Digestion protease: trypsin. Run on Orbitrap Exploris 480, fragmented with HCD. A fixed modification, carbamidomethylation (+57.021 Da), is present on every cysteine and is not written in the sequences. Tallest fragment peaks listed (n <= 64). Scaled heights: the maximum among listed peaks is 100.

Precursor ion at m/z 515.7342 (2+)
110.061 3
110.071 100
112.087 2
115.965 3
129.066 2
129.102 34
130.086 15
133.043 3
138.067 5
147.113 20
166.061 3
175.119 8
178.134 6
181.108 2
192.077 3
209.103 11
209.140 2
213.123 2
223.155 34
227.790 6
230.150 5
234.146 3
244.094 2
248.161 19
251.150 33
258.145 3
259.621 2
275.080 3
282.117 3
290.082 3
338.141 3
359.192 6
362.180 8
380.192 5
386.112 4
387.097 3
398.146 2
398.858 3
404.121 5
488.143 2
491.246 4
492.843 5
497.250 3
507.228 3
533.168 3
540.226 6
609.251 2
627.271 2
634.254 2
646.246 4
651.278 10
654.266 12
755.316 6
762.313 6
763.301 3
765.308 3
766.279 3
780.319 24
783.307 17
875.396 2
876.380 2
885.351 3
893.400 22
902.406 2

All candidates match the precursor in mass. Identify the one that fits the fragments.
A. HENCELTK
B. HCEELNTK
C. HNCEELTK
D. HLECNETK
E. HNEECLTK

The answer is D, HLECNETK. Tally of matched b and y ions: 4 for A, 4 for B, 4 for C, 11 for D and 4 for E.

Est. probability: 99%
Fragment ions:
mz,ion
110.071,imm(H)
129.102,y1-H2O
130.086,y1-NH3
133.043,imm(C(cam))
147.113,y1
223.155,a2
230.150,y2-H2O
244.094,internal-NE
248.161,y2
251.150,b2
275.080,internal-CN
290.082,internal-EC
359.192,y3-H2O
362.180,b3-H2O
380.192,b3
386.112,internal-ECN-H2O
404.121,internal-ECN
491.246,y4
507.228,parent-NH3^2+
533.168,internal-ECNE
540.226,b4
634.254,y5-NH3
651.278,y5
654.266,b5
755.316,a6
762.313,y6-H2O
763.301,y6-NH3
766.279,b6-NH3
780.319,y6
783.307,b6
875.396,y7-H2O
876.380,y7-NH3
893.400,y7